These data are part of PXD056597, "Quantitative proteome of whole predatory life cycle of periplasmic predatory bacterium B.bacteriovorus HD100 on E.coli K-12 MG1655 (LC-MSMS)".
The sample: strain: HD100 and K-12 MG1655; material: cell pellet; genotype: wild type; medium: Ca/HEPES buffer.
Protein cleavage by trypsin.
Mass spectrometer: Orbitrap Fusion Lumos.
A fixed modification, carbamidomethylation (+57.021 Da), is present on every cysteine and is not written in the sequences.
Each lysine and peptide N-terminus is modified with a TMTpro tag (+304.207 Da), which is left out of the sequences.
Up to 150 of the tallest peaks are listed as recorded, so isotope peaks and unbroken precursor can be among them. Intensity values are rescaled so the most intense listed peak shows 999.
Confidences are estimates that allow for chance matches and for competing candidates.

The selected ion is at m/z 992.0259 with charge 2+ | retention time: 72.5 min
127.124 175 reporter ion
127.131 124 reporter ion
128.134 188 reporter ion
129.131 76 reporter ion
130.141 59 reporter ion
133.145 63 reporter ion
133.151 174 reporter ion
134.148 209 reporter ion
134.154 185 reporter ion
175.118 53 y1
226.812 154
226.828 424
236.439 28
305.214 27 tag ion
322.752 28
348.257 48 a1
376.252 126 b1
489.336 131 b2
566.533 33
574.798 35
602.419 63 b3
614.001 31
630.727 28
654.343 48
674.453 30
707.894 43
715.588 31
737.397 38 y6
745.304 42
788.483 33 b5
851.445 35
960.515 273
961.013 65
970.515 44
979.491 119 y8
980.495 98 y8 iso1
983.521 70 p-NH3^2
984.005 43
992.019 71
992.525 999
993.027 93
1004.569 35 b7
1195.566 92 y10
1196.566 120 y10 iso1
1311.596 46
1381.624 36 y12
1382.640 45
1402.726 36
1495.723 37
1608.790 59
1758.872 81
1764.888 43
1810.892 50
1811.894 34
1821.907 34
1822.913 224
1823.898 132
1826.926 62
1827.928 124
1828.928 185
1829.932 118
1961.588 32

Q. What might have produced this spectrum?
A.
* ALLADTDNQLSFTNR - 0.99

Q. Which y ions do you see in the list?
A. y1, y6, y8, y10 and y12.

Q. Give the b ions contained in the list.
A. b1, b2, b3, b5 and b7.

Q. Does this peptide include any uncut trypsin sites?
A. None were missed.

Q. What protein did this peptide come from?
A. Uncharacterized protein (Bd3748, Q6MH17), residues 42 to 56.